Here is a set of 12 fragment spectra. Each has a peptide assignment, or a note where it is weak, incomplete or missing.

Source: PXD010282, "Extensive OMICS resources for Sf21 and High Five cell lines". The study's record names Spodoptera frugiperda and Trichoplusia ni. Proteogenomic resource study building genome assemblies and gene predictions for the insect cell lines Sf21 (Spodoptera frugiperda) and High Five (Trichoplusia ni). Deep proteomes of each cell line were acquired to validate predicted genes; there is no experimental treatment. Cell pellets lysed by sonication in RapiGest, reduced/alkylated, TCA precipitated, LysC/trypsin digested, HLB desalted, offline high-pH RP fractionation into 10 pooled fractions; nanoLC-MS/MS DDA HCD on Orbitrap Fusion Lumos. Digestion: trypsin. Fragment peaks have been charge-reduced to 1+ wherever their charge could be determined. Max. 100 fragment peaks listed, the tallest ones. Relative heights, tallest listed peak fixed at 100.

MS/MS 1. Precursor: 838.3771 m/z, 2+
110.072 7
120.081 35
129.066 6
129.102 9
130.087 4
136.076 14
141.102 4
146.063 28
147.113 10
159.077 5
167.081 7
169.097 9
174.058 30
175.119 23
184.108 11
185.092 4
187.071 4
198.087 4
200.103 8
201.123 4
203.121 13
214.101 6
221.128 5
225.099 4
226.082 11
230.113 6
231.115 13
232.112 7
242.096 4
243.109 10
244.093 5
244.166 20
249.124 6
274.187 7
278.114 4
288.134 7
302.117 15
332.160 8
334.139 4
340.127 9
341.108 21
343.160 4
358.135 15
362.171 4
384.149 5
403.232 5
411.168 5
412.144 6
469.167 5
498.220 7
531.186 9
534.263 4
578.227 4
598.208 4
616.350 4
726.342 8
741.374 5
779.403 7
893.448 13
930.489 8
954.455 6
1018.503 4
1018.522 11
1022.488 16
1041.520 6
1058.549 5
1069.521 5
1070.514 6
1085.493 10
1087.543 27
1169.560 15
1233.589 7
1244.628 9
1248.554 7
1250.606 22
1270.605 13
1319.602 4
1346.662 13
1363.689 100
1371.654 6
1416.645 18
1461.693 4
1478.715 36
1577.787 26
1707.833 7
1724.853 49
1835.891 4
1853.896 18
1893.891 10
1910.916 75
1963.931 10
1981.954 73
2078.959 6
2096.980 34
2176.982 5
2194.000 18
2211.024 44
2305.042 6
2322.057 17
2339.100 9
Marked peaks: 175.12: y1+ +R; 726.34: y6+; 954.46: y8+ +DI; 1085.49: y9+ +M; 1248.55: y10+ +Y; 1319.60: y11+ +A; 1416.65: y12+ +P; 242.10: b2-H2O+; 411.17: b4-NH3+; 232.11: a2+; 136.08: immonium Y
Sequences that fit:
* QMPAYMDIAYTSER [0.85]
Calculated monoisotopic mass: 1674.7382 Da
Share of listed intensity explained: 8%

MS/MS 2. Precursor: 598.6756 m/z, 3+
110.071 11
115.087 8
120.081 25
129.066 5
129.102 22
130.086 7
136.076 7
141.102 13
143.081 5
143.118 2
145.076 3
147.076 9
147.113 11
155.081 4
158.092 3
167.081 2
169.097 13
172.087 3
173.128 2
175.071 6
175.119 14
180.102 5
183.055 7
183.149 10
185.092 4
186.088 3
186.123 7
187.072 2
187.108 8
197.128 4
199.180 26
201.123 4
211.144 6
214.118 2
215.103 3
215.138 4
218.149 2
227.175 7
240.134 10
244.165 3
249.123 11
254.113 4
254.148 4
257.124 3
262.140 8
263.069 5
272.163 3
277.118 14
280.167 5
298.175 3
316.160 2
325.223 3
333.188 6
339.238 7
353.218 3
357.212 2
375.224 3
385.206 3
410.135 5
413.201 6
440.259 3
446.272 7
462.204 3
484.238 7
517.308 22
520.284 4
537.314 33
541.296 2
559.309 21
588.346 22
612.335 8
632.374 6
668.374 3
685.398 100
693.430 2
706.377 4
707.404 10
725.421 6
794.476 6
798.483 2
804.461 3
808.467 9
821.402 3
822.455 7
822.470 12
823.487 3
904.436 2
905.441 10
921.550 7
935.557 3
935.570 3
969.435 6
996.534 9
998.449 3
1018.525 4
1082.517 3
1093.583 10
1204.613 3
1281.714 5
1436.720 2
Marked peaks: 175.12: y1+ +R; 333.19: y3+ +SA; 446.27: y4+ +L; 517.31: y5+ +A; 588.35: y6+ +A; 685.40: y7+ +P; 798.48: y8+ +L; 1281.71: y13+; 175.07: b2+ +SS; 385.21: b4+ +PI; 996.53: b10+; 158.09: y1-NH3+; 316.16: y3-NH3+; 668.37: y7-NH3+; 254.11: b3-H2O+; 147.08: a2+; 357.21: a4+; 240.13: internal PAA; 280.17: internal SPI-H2O; 298.18: internal SPI; 339.24: internal PIK; 353.22: internal LPAA; 484.24: internal PSLGE
Sequences that fit:
* SSPIKPSLGELPAALSAR [0.99]
Calculated monoisotopic mass: 1793.0047 Da
Share of listed intensity explained: 33%

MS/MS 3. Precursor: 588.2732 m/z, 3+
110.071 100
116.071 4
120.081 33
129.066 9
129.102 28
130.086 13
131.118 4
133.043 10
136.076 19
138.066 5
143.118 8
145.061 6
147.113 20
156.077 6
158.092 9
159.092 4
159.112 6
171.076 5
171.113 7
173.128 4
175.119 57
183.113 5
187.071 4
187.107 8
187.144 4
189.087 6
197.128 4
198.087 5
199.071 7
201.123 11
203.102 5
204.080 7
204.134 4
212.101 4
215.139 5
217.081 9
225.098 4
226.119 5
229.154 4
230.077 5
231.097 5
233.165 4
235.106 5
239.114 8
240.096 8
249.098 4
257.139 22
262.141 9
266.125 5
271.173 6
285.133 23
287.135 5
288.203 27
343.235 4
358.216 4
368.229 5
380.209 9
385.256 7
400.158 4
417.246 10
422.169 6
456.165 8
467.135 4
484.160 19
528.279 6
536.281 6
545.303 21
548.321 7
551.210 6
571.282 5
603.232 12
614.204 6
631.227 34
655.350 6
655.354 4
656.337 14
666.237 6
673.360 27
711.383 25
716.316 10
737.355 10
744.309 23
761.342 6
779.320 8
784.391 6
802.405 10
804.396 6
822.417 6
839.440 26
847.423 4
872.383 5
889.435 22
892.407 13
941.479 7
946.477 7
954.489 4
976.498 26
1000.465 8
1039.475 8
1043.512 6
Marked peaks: 175.12: y1+ +R; 288.20: y2+ +I; 417.25: y3+ +E; 545.30: y4+ +Q; 673.36: y5+ +Q; 802.41: y6+ +E; 889.44: y7+ +S; 484.16: b4+; 631.23: b5+ +F; 744.31: b6+ +L; 158.09: y1-NH3+; 271.17: y2-NH3+; 528.28: y4-NH3+; 655.35: y5-H2O+; 656.34: y5-NH3+; 784.39: y6-H2O+; 1000.47: y8-NH3+; 133.04: a1+; 204.08: a2+; 456.17: a4+; 603.23: a5+; 716.32: a6+; 187.07: internal AD; 189.09: internal SE-CO; 199.07: internal SE-H2O; 217.08: internal SE; 257.14: internal HF-CO; 285.13: internal HF; 400.16: internal DHF; 110.07: immonium H; 120.08: immonium F
Sequences that fit:
* C(+57.02)ADHFLQSEQQEIR at M+2 [0.99]
Calculated monoisotopic mass: 1759.7948 Da
Share of listed intensity explained: 52%

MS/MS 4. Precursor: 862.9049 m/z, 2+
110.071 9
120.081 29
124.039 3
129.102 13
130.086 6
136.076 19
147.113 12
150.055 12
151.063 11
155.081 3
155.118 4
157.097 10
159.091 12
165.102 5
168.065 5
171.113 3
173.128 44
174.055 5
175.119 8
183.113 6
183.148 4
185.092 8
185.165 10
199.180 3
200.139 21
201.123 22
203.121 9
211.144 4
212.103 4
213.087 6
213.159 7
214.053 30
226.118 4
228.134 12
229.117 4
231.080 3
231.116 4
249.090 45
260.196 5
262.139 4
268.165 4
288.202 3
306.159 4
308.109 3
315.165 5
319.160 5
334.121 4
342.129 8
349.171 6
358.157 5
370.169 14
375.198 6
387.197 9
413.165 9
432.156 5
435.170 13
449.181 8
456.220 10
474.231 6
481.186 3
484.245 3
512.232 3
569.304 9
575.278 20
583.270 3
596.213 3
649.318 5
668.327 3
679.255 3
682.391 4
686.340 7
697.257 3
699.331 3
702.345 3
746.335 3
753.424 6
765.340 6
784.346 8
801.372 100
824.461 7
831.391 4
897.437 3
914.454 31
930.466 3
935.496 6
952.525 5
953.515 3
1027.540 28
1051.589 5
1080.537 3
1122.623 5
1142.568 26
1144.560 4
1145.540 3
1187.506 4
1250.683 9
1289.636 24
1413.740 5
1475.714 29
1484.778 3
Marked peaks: 387.20: y3+ +PRD; 474.23: y4+ +S; 575.28: y5+ +T; 801.37: y7+ +PE; 914.45: y8+ +L; 1027.54: y9+ +L; 1142.57: y10+ +D; 1289.64: y11+ +F; 1475.71: y12+ +W; 249.09: b2+ +TM(+15.99); 435.17: b3+ +W; 370.17: y3-NH3+; 456.22: y4-H2O+; 784.35: y7-NH3+; 897.44: y8-NH3+; 185.09: b2-CH4SO+; 231.08: b2-H2O+; 679.26: b5-H2O+; 183.15: internal LP-CO; 201.12: internal DL-CO; 211.14: internal LP; 229.12: internal DL; 334.12: internal M(+15.99)W; 449.18: internal WFD; 481.19: internal M(+15.99)WF; 512.23: internal PETSP; 596.21: internal M(+15.99)WFD; 120.08: immonium F; 159.09: immonium W
Sequences that fit:
* TM(+15.99)WFDLLPETSPRD at M+1 [0.99]
Calculated monoisotopic mass: 1722.7923 Da
Share of listed intensity explained: 49%
Species: Spodoptera frugiperda

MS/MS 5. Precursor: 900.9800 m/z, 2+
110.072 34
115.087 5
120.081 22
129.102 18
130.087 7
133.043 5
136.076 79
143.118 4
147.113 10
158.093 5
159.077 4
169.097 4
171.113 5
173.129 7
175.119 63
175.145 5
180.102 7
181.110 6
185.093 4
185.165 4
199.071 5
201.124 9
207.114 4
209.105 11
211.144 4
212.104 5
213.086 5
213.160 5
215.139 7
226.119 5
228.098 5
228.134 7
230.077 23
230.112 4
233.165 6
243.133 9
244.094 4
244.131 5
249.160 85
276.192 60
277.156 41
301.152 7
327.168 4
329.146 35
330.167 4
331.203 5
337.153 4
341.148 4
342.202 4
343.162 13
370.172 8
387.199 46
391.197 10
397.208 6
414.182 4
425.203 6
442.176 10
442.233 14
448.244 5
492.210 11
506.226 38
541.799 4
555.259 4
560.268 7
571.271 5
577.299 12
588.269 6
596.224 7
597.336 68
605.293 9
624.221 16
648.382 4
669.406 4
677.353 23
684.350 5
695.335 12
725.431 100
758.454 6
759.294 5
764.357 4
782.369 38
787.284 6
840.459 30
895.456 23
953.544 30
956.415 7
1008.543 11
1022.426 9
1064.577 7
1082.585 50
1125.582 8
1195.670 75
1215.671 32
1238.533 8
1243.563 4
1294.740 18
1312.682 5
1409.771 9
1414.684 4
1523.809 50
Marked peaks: 175.12: y1+ +R; 387.20: y3+ +PD; 597.34: y5+ +PI; 725.43: y6+ +K; 840.46: y7+ +D; 953.54: y8+ +L; 1082.59: y9+ +E; 541.80: y9++; 1195.67: y10+ +L; 1294.74: y11+ +V; 1409.77: y12+ +D; 1523.81: y13+ +N; 277.16: b2+ +YI; 391.20: b3+ +N; 506.23: b4+ +D; 605.29: b5+ +V; 158.09: y1-NH3+; 370.17: y3-NH3+; 1064.58: y9-H2O+; 588.27: b5-NH3+; 249.16: a2+; 577.30: a5+; 185.09: internal PD-CO; 185.17: internal VL-CO; 211.14: internal PI; 213.09: internal PD; 213.16: internal VL; 215.14: internal LE-CO; 228.13: internal IN; 230.08: internal ND; 243.13: internal LE; 244.13: internal DK; 329.15: internal NDV; 342.20: internal VLE; 343.16: internal IND; 442.23: internal INDV; 136.08: immonium Y
Sequences that fit:
* YINDVLELDKPIPDR at M+1 [0.99]
Calculated monoisotopic mass: 1798.9465 Da
Share of listed intensity explained: 63%

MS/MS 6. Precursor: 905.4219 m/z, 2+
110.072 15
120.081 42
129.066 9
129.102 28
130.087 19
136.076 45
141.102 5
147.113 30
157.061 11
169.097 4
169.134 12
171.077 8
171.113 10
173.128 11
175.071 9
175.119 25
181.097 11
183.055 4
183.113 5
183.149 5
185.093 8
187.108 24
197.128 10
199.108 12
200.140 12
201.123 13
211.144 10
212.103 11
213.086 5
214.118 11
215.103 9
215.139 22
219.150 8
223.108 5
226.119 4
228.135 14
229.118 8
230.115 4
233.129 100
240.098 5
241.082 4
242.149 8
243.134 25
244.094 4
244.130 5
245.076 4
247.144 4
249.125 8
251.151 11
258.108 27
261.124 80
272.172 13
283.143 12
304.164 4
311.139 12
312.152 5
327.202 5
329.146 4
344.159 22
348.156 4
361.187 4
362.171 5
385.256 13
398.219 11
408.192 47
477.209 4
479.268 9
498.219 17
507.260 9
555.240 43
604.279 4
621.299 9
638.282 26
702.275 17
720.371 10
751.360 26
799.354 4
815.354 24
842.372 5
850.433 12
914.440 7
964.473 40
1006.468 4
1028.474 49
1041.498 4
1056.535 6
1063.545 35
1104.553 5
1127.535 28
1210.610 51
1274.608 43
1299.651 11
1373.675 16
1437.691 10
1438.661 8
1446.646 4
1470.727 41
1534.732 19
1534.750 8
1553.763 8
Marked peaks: 147.11: y1+ +K; 702.28: y6+; 815.35: y7+ +L; 914.44: y8+ +V; 1028.47: y9+ +N; 1127.54: y10+ +V; 1274.61: y11+ +F; 1437.69: y12+ +Y; 1534.73: y13+ +P; 175.07: b2+ +SS; 129.10: y1-H2O+; 130.09: y1-NH3+; 244.13: y2-H2O+; 157.06: b2-H2O+; 258.11: b3-H2O+; 327.20: internal NVL; 344.16: internal TPY-H2O; 361.19: internal FVN; 362.17: internal TPY; 408.19: internal PYF; 507.26: internal PYFV; 720.37: internal PYFVNV; 120.08: immonium F; 136.08: immonium Y
Sequences that fit:
* SSTPYFVNVLM(+31.99)GGYDK [0.85]
Calculated monoisotopic mass: 1808.8291 Da
Share of listed intensity explained: 33%

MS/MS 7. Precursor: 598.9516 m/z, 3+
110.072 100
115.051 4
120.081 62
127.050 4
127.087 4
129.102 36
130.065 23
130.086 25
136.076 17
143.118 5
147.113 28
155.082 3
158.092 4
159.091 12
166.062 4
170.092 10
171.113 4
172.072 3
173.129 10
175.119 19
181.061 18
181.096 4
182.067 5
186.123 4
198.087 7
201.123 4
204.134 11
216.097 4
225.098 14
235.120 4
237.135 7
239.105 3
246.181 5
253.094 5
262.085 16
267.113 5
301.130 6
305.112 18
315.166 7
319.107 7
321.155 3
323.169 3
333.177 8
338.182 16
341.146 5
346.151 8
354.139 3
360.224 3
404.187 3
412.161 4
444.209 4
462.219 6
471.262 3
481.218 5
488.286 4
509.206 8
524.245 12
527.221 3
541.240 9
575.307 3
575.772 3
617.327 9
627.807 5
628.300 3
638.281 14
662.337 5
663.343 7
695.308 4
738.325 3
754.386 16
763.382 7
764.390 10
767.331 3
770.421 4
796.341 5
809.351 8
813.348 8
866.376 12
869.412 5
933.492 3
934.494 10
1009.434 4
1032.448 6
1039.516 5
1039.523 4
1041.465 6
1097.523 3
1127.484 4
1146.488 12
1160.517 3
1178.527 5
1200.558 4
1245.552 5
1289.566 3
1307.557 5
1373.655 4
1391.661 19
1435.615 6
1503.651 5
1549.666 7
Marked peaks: 147.11: y1+ +K; 246.18: y2+ +V; 360.22: y3+ +N; 488.29: y4+ +Q; 617.33: y5+ +E; 754.39: y6+ +H; 869.41: y7+ +D; 1039.52: y9+ +GL; 627.81: y11++ +SQ; 1391.66: y12+ +H; 305.11: b2+ +(+27.99)-EF; 404.19: b3+ +V; 541.24: b4+ +H; 813.35: b7+ +SQG; 1041.47: b9+ +LD; 1178.53: b10+ +H; 1307.56: b11+ +E; 1435.62: b12+ +Q; 1549.67: b13+ +N; 129.10: y1-H2O+; 130.09: y1-NH3+; 471.26: y4-NH3+; 575.77: y10-NH3++; 1373.66: y12-H2O+; 738.33: b6-H2O+; 1160.52: b10-H2O+; 1289.57: b11-H2O+; 143.12: internal GL-CO; 171.11: internal GL; 198.09: internal SQ-H2O; 216.10: internal SQ; 225.10: internal HS; 237.14: internal VH; 253.09: internal DH; 509.21: internal HEQN; 110.07: immonium H; 120.08: immonium F
Sequences that fit:
* (+27.99)-EFVHSQGLDHEQNVK [0.90]
Calculated monoisotopic mass: 1793.8333 Da
Share of listed intensity explained: 51%

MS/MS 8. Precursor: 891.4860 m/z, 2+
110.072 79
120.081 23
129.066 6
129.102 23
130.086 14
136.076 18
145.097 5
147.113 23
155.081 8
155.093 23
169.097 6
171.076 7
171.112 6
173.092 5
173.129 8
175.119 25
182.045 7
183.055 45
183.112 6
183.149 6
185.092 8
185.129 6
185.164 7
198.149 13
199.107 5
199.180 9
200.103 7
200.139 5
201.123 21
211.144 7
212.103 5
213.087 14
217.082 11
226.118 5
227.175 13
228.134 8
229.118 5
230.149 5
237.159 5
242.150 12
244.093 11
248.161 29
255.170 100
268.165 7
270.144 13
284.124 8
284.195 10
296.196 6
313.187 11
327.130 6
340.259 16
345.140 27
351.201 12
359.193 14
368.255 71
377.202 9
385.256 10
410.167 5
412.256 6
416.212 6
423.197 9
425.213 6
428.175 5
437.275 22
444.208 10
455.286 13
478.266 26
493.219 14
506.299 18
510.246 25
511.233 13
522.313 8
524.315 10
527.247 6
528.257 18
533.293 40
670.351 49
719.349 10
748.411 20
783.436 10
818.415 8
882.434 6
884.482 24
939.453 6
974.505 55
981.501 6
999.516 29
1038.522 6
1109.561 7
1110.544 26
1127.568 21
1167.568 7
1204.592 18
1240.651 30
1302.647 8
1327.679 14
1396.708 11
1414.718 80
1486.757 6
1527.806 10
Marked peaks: 147.11: y1+ +K; 248.16: y2+ +T; 377.20: y3+ +E; 533.29: y5+ +GV; 670.35: y6+ +H; 783.44: y7+ +L; 884.48: y8+ +T; 999.52: y9+ +D; 1127.57: y10+ +Q; 1240.65: y11+ +L; 1327.68: y12+ +S; 1414.72: y13+ +S; 1527.81: y14+ +I; 255.17: b2+ +(+27.99)-IL; 368.26: b3+ +I; 455.29: b4+ +S; 129.10: y1-H2O+; 130.09: y1-NH3+; 230.15: y2-H2O+; 359.19: y3-H2O+; 981.50: y9-H2O+; 1109.56: y10-H2O+; 1110.54: y10-NH3+; 1396.71: y13-H2O+; 237.16: b2-H2O+; 437.28: b4-H2O+; 227.18: a2+; 340.26: a3+; 173.13: internal IS-CO; 183.11: internal IS-H2O; 201.12: internal IS; 217.08: internal DT; 229.12: internal VE; 242.15: internal LQ; 244.09: internal QD; 327.13: internal QDT-H2O; 345.14: internal QDT; 416.21: internal SSLQ; 423.20: internal HGVE; 444.21: internal SLQD; 110.07: immonium H
Sequences that fit:
* (+27.99)-ILISSLQDTLHGVETK [0.90]
Calculated monoisotopic mass: 1780.9571 Da
Share of listed intensity explained: 58%

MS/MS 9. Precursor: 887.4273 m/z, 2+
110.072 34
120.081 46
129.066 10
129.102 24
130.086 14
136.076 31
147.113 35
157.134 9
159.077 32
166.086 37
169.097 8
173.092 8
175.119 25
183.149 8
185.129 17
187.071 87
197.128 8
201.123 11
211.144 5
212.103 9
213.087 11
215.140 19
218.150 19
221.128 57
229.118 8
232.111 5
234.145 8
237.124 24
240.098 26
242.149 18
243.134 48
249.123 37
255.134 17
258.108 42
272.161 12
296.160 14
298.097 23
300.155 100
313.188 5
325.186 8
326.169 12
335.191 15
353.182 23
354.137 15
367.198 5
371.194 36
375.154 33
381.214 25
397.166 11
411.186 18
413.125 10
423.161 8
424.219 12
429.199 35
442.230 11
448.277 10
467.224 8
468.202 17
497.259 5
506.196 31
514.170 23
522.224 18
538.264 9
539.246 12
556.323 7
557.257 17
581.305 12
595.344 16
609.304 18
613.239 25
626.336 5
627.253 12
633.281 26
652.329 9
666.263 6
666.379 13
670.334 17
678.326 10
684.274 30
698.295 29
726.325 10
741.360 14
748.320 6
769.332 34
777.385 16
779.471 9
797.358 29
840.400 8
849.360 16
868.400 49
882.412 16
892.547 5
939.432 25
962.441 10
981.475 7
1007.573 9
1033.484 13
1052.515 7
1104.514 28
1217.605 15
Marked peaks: 166.09: y1+ +F; 237.12: y2+ +A; 633.28: y5+ +HC(+57.02)V; 849.36: y7+ +TD; 962.44: y8+ +I; 1033.48: y9+ +A; 1104.51: y10+ +A; 1217.61: y11+ +L; 609.30: y11++; 187.07: b2+ +DA; 300.16: b3+ +L; 429.20: b4+ +E; 557.26: b5+ +Q; 411.19: b4-H2O+; 539.25: b5-H2O+; 652.33: b6-H2O+; 159.08: a2+; 272.16: a3+; 313.19: internal QLA; 353.18: internal LEQ-H2O; 371.19: internal LEQ; 397.17: internal HC(+57.02)V; 413.13: internal DHC(+57.02); 442.23: internal ALEQ; 467.22: internal ITDH; 468.20: internal HC(+57.02)VA; 514.17: internal TDHC(+57.02); 110.07: immonium H; 120.08: immonium F
Sequences that fit:
* DALEQLAAITDHC(+57.02)VAF [0.99]
Calculated monoisotopic mass: 1772.8403 Da
Share of listed intensity explained: 38%

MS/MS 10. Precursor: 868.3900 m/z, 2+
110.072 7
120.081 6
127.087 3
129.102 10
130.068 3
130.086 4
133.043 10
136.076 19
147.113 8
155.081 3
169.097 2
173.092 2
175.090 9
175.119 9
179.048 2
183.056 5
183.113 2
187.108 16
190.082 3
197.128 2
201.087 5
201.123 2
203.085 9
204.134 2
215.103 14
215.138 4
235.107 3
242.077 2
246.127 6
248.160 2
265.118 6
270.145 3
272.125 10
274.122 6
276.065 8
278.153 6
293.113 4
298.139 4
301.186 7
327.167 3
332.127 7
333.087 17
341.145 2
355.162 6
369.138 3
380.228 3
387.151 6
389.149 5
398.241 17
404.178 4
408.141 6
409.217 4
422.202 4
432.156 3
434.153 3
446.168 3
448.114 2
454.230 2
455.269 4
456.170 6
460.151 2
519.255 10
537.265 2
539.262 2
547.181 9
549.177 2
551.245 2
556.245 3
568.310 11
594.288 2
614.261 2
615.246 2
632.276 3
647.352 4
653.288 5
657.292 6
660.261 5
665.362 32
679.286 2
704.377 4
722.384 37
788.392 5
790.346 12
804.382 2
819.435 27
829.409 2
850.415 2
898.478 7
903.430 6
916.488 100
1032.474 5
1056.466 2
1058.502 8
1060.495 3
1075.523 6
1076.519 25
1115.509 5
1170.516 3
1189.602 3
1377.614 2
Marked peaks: 147.11: y1+ +K; 204.13: y2+ +G; 301.19: y3+ +P; 398.24: y4+ +P; 568.31: y6+ +P(+15.99)G; 665.36: y7+ +P; 722.38: y8+ +G; 819.44: y9+ +P; 916.49: y10+ +P; 1076.52: y11+ +C(+57.02); 1189.60: y12+ +I; 215.10: b2+ +DV; 272.13: b3+ +G; 387.15: b4+ +D; 547.18: b5+ +C(+57.02); 660.26: b6+ +I; 129.10: y1-H2O+; 130.09: y1-NH3+; 380.23: y4-H2O+; 369.14: b4-H2O+; 187.11: a2+; 127.09: internal PG-CO; 155.08: internal PG; 246.13: internal C(+57.02)I-CO; 274.12: internal C(+57.02)I; 276.07: internal DC(+57.02); 333.09: internal GDC(+57.02); 389.15: internal DC(+57.02)I; 422.20: internal PGPP(+15.99)G; 432.16: internal VGDC(+57.02); 434.15: internal C(+57.02)IC(+57.02); 446.17: internal GDC(+57.02)I; 519.26: internal PPGPP(+15.99)G; 549.18: internal DC(+57.02)IC(+57.02); 133.04: immonium C(cam)
Sequences that fit:
* DVGDC(+57.02)IC(+57.02)PPGPP(+15.99)GPPGK [0.75]

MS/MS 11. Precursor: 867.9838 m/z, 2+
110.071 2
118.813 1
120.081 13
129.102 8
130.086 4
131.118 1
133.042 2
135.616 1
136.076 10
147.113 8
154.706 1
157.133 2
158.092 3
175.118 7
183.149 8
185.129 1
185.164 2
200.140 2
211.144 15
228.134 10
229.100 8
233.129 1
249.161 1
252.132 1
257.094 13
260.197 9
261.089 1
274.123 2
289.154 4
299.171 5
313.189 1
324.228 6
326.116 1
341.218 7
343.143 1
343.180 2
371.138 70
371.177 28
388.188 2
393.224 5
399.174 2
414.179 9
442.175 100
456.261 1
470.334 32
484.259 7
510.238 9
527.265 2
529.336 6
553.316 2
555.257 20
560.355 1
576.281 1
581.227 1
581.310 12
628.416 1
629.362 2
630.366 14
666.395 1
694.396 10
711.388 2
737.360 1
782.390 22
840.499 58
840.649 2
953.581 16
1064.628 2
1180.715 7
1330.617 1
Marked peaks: 147.11: y1+ +K; 260.20: y2+ +I; 470.33: y4+ +PI; 630.37: y5+ +C(+57.02); 840.50: y7+ +PI; 953.58: y8+ +L; 1180.72: y10+ +NL; 257.09: b2+ +C(+39.99)L; 371.14: b3+ +N; 442.18: b4+ +A; 555.26: b5+ +I; 782.39: b7+ +NL; 129.10: y1-H2O+; 130.09: y1-NH3+; 229.10: a2+; 343.14: a3+; 414.18: a4+; 527.27: a5+; 157.13: internal AI-CO; 183.15: internal LP-CO; 185.13: internal AI; 200.14: internal LN-CO; 211.14: internal LP; 228.13: internal LN; 274.12: internal IC(+57.02); 299.17: internal LNA; 324.23: internal LLP; 341.22: internal INL; 371.18: internal PIC(+57.02); 484.26: internal LPIC(+57.02); 581.31: internal PIC(+57.02)PI; 694.40: internal PIC(+57.02)PII; 133.04: immonium C(cam)
Sequences that fit:
* C(+39.99)LNAINLLPIC(+57.02)PIIK [0.75]

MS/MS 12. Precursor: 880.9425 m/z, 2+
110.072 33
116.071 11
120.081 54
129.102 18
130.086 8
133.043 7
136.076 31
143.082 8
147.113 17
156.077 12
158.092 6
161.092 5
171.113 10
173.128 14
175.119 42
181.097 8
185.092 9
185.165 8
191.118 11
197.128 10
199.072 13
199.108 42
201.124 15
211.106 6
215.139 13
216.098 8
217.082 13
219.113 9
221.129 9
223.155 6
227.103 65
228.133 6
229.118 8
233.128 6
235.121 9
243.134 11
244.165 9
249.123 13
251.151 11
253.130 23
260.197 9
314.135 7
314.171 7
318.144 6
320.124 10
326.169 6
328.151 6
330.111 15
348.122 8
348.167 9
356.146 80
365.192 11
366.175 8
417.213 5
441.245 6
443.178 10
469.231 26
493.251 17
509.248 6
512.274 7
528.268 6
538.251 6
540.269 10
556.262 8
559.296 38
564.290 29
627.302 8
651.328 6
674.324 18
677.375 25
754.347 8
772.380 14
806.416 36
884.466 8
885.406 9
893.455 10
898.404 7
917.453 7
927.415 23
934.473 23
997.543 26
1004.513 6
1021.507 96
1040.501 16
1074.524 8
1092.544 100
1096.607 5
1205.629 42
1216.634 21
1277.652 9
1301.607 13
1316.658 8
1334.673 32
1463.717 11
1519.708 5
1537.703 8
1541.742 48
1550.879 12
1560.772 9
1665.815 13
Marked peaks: 175.12: y1+ +R; 365.19: y2+ +W(+3.99); 493.25: y3+ +Q; 564.29: y4+ +A; 677.38: y5+ +L; 806.42: y6+ +E; 934.47: y7+ +Q; 1021.51: y8+ +S; 1092.54: y9+ +A; 1205.63: y10+ +L; 1334.67: y11+ +E; 1463.72: y12+ +E; 1560.77: y13+ +P; 201.12: b2+ +LS; 556.26: b5+ +PEE; 158.09: y1-NH3+; 348.17: y2-NH3+; 917.45: y7-NH3+; 1316.66: y11-H2O+; 772.38: y13-NH3++; 538.25: b5-H2O+; 173.13: a2+; 528.27: a5+; 314.14: internal SPE; 314.17: internal ELA; 356.15: internal PEE; 443.18: internal SPEE; 469.23: internal PEEL; 540.27: internal PEELA; 627.30: internal PEELAS
Sequences that fit:
* LSPEELASQELAQW(+3.99)R [0.90]
Calculated monoisotopic mass: 1759.8741 Da
Share of listed intensity explained: 43%